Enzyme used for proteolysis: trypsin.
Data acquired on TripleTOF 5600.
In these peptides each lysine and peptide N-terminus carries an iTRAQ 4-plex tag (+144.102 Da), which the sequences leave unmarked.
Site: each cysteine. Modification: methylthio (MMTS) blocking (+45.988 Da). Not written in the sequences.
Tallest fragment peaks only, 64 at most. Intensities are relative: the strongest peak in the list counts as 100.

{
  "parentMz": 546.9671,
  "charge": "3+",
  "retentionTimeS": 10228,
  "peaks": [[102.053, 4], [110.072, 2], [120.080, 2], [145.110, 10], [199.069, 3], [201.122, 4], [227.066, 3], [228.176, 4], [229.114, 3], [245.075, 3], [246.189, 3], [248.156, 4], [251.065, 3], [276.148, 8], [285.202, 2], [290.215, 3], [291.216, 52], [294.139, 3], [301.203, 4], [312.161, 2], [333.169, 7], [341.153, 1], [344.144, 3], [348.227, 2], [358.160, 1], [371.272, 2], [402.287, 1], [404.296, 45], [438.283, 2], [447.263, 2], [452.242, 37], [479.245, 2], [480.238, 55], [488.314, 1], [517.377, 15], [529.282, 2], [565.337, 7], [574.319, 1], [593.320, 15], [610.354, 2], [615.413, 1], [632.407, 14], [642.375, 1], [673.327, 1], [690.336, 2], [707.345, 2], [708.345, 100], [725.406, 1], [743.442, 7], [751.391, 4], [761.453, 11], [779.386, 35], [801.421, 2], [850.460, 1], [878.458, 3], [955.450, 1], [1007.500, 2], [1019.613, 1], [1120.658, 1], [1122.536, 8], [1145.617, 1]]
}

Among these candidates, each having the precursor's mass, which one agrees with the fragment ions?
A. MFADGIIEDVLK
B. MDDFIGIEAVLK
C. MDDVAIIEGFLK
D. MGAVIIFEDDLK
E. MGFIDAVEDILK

Chosen: E (MGFIDAVEDILK). Per candidate, the matched b and y ions number 4 for A, 3 for B, 3 for C, 4 for D and 14 for E.

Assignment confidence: 0.99
Fragment matches:
102.053,immonium E
120.080,immonium F
145.110,intact tag
227.066,int ED-H2O
245.075,int ED
248.156,a1
276.148,b1
291.216,y1
333.169,b2
344.144,int VED
358.160,int EDI
404.296,y2
452.242,a3
480.238,b3
517.377,y3
593.320,b4
632.407,y4
690.336,b5-H2O
708.345,b5
743.442,y5-H2O
751.391,a6
761.453,y5
779.386,b6
850.460,a7
878.458,b7
1007.500,b8
1122.536,b9